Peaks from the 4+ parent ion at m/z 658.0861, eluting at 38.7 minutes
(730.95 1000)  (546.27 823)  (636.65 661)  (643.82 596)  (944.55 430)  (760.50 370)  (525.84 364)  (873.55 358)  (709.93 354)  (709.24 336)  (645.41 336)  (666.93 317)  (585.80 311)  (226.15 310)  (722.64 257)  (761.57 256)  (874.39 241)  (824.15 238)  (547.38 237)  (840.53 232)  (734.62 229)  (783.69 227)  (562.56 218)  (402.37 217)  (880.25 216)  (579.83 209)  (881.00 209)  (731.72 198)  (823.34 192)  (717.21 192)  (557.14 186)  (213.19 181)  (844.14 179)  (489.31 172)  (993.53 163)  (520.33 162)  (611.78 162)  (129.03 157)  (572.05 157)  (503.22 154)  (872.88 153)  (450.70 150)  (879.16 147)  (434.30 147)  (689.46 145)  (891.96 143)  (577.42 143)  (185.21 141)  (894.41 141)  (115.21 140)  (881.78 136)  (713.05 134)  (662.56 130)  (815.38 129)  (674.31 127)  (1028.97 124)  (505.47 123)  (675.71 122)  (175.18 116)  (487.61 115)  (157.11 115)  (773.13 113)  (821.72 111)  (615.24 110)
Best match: [Carbamyl]-VYKGAAHPHEAQQPQALDVGSLNR (prob. 60%); VYK[Carbamyl]GAAHPHEAQQPQALDVGSLNR (prob. 25%)
Localization is not certain.
Protein: Large ribosomal subunit protein uL13 (rplM, A9W605) | Location: 125-148
Peak identities (top candidate):
(730.95 1000)(b13^2)  (546.27 823)(y5)  (636.65 661)(n/a)  (643.82 596)(n/a)  (944.55 430)(y9)  (760.50 370)(y7)  (525.84 364)(n/a)  (873.55 358)(y8)  (709.93 354)(n/a)  (709.24 336)(n/a)  (645.41 336)(y6)  (666.93 317)(b12^2)  (585.80 311)(n/a)  (226.15 310)(n/a)  (722.64 257)(n/a)  (761.57 256)(n/a)  (874.39 241)(y8 13C)  (824.15 238)(n/a)  (547.38 237)(y5 13C)  (840.53 232)(n/a)  (734.62 229)(n/a)  (783.69 227)(n/a)  (562.56 218)(n/a)  (402.37 217)(y3)  (880.25 216)(n/a)  (579.83 209)(n/a)  (881.00 209)(n/a)  (731.72 198)(n/a)  (823.34 192)(n/a)  (717.21 192)(n/a)  (557.14 186)(n/a)  (213.19 181)(n/a)  (844.14 179)(n/a)  (489.31 172)(y4)  (993.53 163)(n/a)  (520.33 162)(n/a)  (611.78 162)(n/a)  (129.03 157)(n/a)  (572.05 157)(n/a)  (503.22 154)(n/a)  (872.88 153)(n/a)  (450.70 150)(n/a)  (879.16 147)(b16^2)  (434.30 147)(b3)  (689.46 145)(n/a)  (891.96 143)(n/a)  (577.42 143)(n/a)  (185.21 141)(n/a)  (894.41 141)(n/a)  (115.21 140)(a1)  (881.78 136)(n/a)  (713.05 134)(n/a)  (662.56 130)(n/a)  (815.38 129)(n/a)  (674.31 127)(n/a)  (1028.97 124)(n/a)  (505.47 123)(n/a)  (675.71 122)(n/a)  (175.18 116)(y1)  (487.61 115)(n/a)  (157.11 115)(n/a)  (773.13 113)(n/a)  (821.72 111)(n/a)  (615.24 110)(n/a)

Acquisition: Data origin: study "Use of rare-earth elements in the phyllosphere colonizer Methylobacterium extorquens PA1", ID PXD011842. Organism of origin: Methylorubrum extorquens PA1. Conditions of this sample: strain: PA1; material: bacterial cells. Proteins were cut into peptides with trypsin. Measured on Orbitrap Fusion (HCD). MS2 resolution: low (0.5 m/z tolerance).